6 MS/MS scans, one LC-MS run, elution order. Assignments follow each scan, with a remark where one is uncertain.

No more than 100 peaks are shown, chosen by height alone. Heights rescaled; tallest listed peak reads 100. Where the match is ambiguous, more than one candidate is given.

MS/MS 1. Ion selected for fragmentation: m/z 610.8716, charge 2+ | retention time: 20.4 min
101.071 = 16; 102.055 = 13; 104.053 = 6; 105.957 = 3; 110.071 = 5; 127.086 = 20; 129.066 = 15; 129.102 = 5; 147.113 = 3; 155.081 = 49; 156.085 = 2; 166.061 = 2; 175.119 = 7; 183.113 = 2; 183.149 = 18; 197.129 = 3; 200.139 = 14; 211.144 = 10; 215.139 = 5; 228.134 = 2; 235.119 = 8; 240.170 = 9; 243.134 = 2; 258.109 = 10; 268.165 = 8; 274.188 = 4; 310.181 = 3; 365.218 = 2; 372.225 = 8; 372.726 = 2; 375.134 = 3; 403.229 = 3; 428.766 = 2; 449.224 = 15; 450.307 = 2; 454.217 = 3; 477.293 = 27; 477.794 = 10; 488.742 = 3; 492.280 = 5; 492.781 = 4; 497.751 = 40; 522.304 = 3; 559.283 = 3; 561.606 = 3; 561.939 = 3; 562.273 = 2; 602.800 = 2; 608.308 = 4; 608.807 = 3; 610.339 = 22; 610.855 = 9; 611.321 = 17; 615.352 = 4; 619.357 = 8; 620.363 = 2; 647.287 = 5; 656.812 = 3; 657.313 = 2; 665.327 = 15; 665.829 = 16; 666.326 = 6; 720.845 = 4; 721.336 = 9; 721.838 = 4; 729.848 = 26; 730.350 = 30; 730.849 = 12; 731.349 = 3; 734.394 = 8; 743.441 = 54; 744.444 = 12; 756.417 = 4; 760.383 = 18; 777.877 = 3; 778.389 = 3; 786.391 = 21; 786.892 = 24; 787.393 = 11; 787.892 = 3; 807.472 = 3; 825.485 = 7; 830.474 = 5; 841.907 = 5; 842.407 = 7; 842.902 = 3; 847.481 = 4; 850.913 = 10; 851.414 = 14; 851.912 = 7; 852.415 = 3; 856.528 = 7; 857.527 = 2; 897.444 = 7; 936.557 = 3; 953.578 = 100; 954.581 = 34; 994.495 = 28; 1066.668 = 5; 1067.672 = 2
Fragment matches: none made
Peptide matches: unassigned
Observed mass: 1219.729 Da

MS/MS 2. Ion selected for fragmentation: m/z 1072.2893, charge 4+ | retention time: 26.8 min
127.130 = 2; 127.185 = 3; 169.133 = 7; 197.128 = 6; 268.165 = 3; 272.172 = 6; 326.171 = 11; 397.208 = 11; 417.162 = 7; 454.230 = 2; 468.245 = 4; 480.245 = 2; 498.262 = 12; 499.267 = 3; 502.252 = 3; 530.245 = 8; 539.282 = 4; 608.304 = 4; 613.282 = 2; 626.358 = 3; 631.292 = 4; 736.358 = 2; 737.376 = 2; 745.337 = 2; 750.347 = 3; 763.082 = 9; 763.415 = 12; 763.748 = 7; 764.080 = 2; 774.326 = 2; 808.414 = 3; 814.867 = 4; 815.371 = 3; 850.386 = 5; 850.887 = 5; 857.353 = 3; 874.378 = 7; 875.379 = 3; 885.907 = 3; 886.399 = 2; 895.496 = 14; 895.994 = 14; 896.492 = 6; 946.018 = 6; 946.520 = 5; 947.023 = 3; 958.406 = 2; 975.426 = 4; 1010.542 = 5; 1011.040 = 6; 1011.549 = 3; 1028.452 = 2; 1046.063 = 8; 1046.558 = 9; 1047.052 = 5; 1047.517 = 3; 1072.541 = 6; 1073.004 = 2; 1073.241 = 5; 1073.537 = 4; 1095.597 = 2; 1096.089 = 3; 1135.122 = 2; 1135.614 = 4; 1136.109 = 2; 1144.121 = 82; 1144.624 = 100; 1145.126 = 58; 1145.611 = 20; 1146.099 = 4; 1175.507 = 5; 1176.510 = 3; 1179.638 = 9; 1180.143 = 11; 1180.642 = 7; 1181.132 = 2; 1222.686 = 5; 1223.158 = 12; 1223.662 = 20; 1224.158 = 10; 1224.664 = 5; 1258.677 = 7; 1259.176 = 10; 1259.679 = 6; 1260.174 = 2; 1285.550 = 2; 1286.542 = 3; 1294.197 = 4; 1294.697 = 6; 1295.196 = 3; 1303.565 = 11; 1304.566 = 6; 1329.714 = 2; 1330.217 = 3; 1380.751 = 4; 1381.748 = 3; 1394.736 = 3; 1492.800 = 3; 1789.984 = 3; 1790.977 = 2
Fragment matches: none made
Peptide matches: unassigned
Observed mass: 4285.128 Da

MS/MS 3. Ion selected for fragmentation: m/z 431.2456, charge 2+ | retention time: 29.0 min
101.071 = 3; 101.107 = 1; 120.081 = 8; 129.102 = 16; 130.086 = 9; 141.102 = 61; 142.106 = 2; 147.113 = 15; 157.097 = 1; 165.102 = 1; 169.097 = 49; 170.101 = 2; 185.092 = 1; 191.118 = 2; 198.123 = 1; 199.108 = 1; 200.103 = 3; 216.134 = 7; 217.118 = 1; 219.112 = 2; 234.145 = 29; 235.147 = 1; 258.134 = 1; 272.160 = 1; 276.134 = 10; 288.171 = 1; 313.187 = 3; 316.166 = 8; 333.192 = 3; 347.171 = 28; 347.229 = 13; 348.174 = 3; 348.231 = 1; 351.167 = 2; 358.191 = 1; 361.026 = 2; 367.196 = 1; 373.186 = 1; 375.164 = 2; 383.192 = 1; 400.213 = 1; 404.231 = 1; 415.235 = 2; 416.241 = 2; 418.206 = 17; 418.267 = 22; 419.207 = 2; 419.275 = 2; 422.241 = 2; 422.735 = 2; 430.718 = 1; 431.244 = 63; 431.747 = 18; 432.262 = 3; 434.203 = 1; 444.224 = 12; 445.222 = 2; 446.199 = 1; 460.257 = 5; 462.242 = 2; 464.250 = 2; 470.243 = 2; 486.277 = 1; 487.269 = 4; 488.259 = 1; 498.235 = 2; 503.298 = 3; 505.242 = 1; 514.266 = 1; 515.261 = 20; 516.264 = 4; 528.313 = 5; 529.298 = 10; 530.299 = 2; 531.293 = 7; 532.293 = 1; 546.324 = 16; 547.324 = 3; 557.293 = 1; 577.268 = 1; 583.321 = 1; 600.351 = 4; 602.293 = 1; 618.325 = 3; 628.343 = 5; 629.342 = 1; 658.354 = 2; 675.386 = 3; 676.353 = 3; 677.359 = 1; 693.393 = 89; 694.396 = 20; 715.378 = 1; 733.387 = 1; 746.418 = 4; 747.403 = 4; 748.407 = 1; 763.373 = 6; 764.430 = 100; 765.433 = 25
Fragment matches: none made
Peptide matches: no confident match
Observed mass: 860.477 Da

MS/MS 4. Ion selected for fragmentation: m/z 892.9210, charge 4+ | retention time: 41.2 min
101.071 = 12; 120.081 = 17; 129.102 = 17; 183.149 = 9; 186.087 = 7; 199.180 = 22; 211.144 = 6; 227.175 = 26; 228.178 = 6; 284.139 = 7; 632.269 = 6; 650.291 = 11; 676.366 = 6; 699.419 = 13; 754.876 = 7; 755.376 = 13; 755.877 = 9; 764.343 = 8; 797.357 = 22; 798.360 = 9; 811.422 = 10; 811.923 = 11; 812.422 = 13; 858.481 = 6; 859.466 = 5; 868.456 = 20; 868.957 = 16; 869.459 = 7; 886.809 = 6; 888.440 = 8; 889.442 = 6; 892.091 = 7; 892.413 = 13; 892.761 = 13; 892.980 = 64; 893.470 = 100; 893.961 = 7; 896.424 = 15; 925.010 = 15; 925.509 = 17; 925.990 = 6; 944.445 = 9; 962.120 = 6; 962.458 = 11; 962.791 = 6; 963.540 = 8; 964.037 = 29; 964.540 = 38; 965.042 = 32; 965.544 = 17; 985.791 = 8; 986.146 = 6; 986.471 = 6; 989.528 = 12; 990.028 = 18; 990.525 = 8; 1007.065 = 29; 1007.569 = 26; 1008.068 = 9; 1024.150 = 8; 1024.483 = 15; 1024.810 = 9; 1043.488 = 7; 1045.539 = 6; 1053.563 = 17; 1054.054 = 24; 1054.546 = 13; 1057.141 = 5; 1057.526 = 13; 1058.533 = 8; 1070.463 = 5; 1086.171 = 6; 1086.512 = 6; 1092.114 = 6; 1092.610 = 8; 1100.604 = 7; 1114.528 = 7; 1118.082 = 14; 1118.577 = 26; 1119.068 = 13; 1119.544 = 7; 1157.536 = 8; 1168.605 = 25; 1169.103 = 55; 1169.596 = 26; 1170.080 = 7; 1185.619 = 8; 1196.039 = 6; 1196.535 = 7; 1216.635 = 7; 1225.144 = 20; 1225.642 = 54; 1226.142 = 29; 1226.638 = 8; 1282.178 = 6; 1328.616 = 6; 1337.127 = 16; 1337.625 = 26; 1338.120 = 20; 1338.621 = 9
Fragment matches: none made
Peptide matches: unassigned
Observed mass: 3567.655 Da

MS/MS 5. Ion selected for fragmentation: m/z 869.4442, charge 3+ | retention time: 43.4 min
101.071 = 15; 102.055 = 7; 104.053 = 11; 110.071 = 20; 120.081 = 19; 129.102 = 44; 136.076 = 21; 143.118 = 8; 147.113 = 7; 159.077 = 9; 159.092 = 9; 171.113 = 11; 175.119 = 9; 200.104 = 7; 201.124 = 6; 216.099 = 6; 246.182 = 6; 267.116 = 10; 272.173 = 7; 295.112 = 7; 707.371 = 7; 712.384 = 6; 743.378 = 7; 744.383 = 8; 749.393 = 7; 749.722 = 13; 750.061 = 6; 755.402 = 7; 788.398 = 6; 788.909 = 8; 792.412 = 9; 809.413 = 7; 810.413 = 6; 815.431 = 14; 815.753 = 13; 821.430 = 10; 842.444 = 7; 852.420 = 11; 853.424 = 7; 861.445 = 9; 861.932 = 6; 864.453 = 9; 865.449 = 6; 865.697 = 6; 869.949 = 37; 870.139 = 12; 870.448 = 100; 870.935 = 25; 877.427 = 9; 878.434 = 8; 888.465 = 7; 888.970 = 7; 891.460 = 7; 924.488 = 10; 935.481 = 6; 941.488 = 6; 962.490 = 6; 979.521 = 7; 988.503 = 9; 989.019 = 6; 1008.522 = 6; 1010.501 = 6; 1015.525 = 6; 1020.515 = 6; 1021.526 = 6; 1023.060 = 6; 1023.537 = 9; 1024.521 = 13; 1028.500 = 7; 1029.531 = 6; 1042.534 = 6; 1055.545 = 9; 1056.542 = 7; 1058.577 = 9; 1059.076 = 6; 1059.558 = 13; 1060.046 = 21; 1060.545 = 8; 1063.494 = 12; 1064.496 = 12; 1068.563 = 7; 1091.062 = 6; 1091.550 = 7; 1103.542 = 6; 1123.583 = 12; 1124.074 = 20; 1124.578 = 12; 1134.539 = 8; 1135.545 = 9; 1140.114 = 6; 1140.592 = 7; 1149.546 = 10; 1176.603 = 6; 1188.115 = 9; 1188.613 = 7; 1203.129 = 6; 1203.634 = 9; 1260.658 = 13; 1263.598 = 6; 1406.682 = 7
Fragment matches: none made
Peptide matches: not identified
Observed mass: 2605.311 Da

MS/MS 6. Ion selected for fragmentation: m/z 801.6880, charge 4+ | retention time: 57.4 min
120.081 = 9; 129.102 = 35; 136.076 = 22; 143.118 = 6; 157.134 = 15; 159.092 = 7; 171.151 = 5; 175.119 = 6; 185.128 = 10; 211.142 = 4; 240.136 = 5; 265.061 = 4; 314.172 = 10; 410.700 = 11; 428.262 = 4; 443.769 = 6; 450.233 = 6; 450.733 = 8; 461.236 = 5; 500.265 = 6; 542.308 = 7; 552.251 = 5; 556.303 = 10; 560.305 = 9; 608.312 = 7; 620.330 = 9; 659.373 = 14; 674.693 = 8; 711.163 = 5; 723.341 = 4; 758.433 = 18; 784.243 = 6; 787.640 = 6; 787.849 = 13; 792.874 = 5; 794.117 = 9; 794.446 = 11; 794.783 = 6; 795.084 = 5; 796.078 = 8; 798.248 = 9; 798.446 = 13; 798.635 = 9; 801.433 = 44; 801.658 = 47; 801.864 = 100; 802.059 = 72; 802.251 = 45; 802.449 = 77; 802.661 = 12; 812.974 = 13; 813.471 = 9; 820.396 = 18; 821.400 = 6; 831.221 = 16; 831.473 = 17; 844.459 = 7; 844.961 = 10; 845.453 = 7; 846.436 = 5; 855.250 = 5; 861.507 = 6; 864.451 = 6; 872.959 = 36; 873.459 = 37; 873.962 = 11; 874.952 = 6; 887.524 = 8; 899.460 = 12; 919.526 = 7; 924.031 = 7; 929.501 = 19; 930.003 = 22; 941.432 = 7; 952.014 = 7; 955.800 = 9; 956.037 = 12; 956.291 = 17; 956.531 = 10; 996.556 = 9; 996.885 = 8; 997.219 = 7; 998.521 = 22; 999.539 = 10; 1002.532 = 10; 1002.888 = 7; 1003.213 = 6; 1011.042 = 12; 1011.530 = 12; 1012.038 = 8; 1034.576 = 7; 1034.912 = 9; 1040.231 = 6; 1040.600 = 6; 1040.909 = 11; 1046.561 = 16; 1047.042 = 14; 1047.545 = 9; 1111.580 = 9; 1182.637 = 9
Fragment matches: none made
Peptide matches: not identified
Observed mass: 3202.723 Da

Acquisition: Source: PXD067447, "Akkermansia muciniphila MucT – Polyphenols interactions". Taxon: Akkermansia muciniphila ATCC BAA-835. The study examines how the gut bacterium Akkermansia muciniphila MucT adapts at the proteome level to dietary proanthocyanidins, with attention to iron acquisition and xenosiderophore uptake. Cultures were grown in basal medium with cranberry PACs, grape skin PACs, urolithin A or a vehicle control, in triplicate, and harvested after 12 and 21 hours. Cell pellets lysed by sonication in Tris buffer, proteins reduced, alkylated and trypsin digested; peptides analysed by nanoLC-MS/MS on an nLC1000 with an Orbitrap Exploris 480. Sample details: strain: MucT (ATCC BAA-835); material: cells; medium: basal medium; treatment: vehicle control; time: 21 h. The sample was digested using trypsin. Acquisition details: instrument Orbitrap Exploris 480, fragmentation HCD.